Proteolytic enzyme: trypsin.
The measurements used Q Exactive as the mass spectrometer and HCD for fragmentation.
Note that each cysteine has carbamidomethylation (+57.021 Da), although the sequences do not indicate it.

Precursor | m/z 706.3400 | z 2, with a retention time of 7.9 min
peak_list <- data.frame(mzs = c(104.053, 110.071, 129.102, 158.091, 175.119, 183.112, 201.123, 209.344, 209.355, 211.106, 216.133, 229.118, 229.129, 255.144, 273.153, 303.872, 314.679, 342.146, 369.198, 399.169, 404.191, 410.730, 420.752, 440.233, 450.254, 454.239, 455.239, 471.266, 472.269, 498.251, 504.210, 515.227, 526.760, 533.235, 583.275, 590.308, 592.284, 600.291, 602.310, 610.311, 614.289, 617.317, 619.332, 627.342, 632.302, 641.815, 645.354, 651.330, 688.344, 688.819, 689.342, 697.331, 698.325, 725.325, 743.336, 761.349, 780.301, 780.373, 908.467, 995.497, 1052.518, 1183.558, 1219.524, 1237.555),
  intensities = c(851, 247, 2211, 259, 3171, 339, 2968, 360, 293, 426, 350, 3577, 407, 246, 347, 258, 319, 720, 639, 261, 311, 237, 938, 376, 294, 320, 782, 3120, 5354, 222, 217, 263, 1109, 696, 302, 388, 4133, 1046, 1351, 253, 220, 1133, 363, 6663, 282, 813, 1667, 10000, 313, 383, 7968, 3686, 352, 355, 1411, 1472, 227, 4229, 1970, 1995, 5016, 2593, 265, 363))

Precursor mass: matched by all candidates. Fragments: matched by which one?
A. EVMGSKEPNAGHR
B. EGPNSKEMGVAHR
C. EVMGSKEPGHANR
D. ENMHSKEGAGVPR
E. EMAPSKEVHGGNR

A - EVMGSKEPNAGHR. Compare the matched b and y ions: 18 for A, 4 for B, 16 for C, 3 for D and 3 for E.

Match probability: 99%
Marked peaks: 175.119 [y1], 369.198 [y3], 440.233 [y4], 651.330 [y6], 780.373 [y7], 908.467 [y8], 995.497 [y9], 498.251 [y9^2], 1052.518 [y10], 526.760 [y10^2], 1183.558 [y11], 592.284 [y11^2], 641.815 [y12^2], 229.118 [b2], 504.210 [b5], 632.302 [b6], 761.349 [b7], 1237.555 [b12], 158.091 [y1-17], 583.275 [y11-18^2], 211.106 [b2-18], 342.146 [b3-18], 399.169 [b4-18], 614.289 [b6-18], 743.336 [b7-18], 201.123 [a2], 697.331 [prec-18^2], 216.133 [internal SK], 255.144 [internal GSK-18], 273.153 [internal GSK], 404.191 [internal MGSK], 104.053 [M immonium], 110.071 [H immonium]